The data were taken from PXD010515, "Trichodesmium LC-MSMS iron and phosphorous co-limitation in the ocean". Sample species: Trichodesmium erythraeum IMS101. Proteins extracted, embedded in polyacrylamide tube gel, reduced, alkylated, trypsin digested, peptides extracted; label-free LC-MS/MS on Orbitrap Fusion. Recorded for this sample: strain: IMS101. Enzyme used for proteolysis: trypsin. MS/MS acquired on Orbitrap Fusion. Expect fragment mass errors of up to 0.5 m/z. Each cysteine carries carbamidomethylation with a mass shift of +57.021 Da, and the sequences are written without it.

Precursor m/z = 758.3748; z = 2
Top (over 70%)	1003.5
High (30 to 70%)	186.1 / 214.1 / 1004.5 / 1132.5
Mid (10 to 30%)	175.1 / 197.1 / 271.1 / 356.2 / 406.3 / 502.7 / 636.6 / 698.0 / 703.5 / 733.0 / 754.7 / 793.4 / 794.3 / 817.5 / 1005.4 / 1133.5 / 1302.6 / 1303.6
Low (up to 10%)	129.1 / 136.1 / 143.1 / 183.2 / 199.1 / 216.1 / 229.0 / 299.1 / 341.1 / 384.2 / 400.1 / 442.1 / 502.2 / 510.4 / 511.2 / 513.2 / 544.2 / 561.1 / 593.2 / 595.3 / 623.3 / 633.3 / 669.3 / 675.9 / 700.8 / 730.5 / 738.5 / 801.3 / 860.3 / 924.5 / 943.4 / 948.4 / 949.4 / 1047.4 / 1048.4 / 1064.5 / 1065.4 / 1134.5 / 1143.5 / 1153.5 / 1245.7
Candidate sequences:
1) NVGIEPICQVACR [99%]
Mods: only the fixed ones
Elemental formula: C62H106N20O20S2
Theoretical neutral mass: 1514.7334 Da
Precursor error: +1.1 ppm
Share of listed intensity explained: 51%
Bonds covered: 8 of 12
From protein: Methylenetetrahydrofolate reductase (Tery_4692, Q10VR8)
Protein positions: 67-79
Observed mass: 1514.735 Da
Assigned peaks: 175.1 = y(1); 406.3 = y(3); 633.3 = y(5); 793.4 = y(6); 1003.5 = y(8); 502.2 = y(8)++; 1132.5 = y(9); 1245.7 = y(10); 623.3 = y(10)++; 1302.6 = y(11); 214.1 = b(2); 271.1 = b(3); 384.2 = b(4); 513.2 = b(5); 197.1 = b(2)-NH3; 593.2 = b(6)-NH3; 186.1 = a(2); 356.2 = a(4); 1153.5 = a(11); 1004.5 = y(8) isotope; 1133.5 = y(9) isotope